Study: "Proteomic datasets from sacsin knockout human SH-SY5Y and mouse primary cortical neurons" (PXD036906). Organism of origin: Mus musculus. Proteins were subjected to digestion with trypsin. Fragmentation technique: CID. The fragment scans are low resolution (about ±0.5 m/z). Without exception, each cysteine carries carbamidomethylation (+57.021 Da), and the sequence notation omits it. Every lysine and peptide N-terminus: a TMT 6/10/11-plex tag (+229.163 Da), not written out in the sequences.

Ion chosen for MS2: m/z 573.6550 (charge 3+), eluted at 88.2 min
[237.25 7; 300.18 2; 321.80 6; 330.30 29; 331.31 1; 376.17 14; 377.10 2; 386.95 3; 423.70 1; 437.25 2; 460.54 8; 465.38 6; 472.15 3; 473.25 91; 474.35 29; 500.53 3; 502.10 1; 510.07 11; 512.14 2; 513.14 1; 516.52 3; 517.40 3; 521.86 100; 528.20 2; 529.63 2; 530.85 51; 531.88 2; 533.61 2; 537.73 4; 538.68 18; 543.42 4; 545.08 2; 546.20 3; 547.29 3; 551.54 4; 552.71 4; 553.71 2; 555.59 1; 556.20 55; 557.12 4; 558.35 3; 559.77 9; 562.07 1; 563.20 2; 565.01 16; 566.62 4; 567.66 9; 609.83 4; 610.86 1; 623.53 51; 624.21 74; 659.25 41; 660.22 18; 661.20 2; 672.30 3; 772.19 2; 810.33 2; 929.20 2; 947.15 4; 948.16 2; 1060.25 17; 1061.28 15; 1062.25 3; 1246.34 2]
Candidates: {"DWSEVTIWPK": "secure"}
Modified residues: only the fixed ones; Formula: C76[13C]8H125N15[15N]2O21; Monoisotopic mass: 1717.9445 Da; Precursor error: -0.8 ppm; Explained intensity: 60%; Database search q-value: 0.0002; Organism: Mus musculus
Matched peaks:
521.86: b7-H2O^2
473.25: y2
624.21: b8^2
530.85: b7^2
659.25: y3
330.30: y3^2
660.22: y3 M+1
1060.25: b7
376.17: y1
567.66: prec-H2O^3
237.25: y2^2
551.54: y7^2
947.15: b6
672.30: b9^2
948.16: b6 M+1
377.10: y1 M+1